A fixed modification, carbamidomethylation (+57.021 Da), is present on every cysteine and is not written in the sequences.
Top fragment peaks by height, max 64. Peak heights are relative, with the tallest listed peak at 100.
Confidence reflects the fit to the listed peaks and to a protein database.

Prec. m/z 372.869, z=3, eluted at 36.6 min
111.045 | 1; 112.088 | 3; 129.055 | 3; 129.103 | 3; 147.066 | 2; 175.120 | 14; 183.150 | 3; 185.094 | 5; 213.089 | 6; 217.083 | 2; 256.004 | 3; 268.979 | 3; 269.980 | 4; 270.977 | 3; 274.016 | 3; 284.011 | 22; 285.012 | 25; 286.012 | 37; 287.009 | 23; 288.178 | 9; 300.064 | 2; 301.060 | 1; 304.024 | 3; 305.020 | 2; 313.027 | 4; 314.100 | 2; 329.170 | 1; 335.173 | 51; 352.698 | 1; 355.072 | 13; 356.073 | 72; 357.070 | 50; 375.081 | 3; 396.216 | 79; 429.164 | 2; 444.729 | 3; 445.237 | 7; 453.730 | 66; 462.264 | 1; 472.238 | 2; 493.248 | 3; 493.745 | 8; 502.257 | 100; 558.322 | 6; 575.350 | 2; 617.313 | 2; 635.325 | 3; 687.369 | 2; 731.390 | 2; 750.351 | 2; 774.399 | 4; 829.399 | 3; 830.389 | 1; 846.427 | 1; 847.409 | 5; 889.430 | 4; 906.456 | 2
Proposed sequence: LPDSELMRR
Conf.: very high
Modified residues: none
Elemental formula: C46H81N15O15S
Intensity explained: 56%
Bond coverage: 7 of 8
Source protein: Protrudin (ZFYVE27, Q5T4F4)
Measured neutral mass: 1115.585 Da
Peak labels: y8^2 (502.257), y6^2 (396.216), y7^2 (453.730), y8^3 (335.173), y1 (175.120), y4^2 (288.178), y8-17^2 (493.745), y3-17 (445.237), y4-17 (558.322), PD internal (213.089), PD-28 internal (185.094), y7-17 (889.430), y6-17 (774.399), y7-18^2 (444.729), a2 (183.150), y8-18^2 (493.248), Imm-R-17 (112.088), SE internal (217.083), PDSE internal (429.164), y5-17 (687.369), y4 (575.350), y7 (906.456), y5^2 (352.698), y3 (462.264)

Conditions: organism=Homo sapiens. Enzyme: trypsin. Peptides were fragmented with HCD.